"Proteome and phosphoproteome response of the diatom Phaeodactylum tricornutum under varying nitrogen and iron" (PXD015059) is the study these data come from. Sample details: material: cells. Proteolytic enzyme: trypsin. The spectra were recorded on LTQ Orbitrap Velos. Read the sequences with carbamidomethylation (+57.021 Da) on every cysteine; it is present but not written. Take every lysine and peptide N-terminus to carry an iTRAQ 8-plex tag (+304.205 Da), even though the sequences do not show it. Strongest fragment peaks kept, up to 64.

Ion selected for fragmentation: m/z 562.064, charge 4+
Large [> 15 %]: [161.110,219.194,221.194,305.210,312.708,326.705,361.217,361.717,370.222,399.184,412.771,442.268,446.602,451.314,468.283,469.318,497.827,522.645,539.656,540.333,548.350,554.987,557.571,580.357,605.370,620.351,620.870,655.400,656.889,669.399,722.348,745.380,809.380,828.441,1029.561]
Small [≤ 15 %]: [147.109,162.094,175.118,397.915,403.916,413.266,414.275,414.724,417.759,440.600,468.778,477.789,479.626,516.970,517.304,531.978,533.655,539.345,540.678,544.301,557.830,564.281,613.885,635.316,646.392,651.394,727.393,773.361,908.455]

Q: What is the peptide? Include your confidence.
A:
  SKLGTNQVSSAM[Oxidation]LER	99%

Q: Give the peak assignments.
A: y1 175.12; whole tag 305.21; b2^2 412.77; b3^2 469.32; b4^2 497.83; b5-H2O^2 539.35; b5^2 548.35; p-H2O^4 557.57; y4 564.28; b6^2 605.37; y5 635.32; b7^2 669.40; y6 722.35; y7-CH4SO 745.38; y7 809.38; y8 908.46

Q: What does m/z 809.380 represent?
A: The peak at m/z 809.380 comes from y7, that is, the last 7 residues (SSAMLER), charge 1+.

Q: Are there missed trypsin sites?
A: 1, after K2.